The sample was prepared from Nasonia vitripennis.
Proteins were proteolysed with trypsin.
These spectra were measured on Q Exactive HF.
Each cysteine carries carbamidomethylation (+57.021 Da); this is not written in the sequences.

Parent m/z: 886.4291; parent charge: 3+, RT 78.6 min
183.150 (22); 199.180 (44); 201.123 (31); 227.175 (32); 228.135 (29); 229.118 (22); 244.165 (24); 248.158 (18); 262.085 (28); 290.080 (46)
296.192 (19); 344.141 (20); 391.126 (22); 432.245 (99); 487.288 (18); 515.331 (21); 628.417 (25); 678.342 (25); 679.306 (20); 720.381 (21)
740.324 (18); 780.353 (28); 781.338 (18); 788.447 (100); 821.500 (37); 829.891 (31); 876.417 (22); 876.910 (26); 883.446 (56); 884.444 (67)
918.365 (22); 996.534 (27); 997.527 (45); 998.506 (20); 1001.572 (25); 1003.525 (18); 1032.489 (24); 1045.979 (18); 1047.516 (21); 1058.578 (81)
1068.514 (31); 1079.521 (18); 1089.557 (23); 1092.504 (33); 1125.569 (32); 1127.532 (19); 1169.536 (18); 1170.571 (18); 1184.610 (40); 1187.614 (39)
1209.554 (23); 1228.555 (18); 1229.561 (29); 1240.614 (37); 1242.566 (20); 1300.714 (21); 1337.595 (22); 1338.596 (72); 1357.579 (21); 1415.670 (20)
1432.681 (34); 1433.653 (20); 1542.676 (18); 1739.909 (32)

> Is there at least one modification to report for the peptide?
No, none to report.

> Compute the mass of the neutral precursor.
First m/z − 1.00728, then × 3: 2656.265 Da.

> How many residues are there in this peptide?
A total of 22 residues.

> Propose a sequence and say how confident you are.
CETQVYHPNIDLEGNVCLNILR
Probability correct: 99%

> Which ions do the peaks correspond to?
515.331 -> y4; 628.417 -> y5; 788.447 -> y6; 1001.572 -> y8; 1058.578 -> y9; 1187.614 -> y10; 1300.714 -> y11; 1739.909 -> y15; 1184.610 -> y20^2; 290.080 -> b2; 391.126 -> b3; 918.365 -> b7; 1242.566 -> b10; 1357.579 -> b11; 679.306 -> b11^2; 1170.571 -> y10-NH3; 1125.569 -> y19-NH3^2; 1240.614 -> y21-NH3^2; 262.085 -> a2

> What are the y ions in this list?
y4, y5, y6, y8, y9, y10, y11, y15 and y20.